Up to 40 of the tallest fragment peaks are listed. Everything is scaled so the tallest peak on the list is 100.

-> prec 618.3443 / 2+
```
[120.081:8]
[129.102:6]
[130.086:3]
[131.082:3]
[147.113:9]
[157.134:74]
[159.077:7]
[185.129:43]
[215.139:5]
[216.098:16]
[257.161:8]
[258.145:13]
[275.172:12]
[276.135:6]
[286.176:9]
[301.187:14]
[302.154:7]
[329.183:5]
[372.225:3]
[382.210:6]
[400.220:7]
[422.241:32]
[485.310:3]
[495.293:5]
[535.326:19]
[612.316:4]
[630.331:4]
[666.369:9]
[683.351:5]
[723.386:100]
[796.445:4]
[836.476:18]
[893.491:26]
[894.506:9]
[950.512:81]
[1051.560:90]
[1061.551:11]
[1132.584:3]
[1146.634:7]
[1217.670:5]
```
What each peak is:
y1: 147.113
y2: 275.172
y3: 422.241
y4: 535.326
y5: 666.369
y6: 723.386
y7: 836.476
y8: 893.491
y9: 950.512
y10: 1051.560
b2: 185.129
b3: 286.176
b5: 400.220
y1-18: 129.102
y1-17: 130.086
y2-18: 257.161
y2-17: 258.145
y11-18: 1146.634
b5-18: 382.210
b6-18: 495.293
b8-18: 683.351
b9-18: 796.445
a2: 157.134
a5: 372.225
internal TG-28: 131.082
internal TG: 159.077
internal LT: 215.139
internal TGG: 216.098
internal FQ: 276.135
internal IGM: 302.154
internal LTGG: 329.183
imm(F): 120.081
Putative peptide: ALTGGIGMLFQK [99%]
Mods: none; Molecular formula: C56H94N14O15S; Calculated monoisotopic mass: 1234.6744 Da; Backbone bonds with an ion: 10 of 11; Protein match: Dihydrolipoyl dehydrogenase (LOC113502406, A0A7E5WGD2); Residues: 121-132; Protein's organism: Trichoplusia ni

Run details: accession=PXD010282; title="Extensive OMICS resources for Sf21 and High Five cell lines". Species in the dataset: Spodoptera frugiperda and Trichoplusia ni. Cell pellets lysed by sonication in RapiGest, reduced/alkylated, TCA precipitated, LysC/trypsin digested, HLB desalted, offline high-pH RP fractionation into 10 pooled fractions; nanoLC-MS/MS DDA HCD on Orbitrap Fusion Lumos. Experimental condition: strain: High Five; material: cells; extract: tryptic peptides, high pH reversed-phase prefractionated; method: MaxQuant Andromeda peak list, HCD FTMS. Proteins were cut into peptides with trypsin. Fragments with a clear isotope pattern were recalculated as singly charged ions.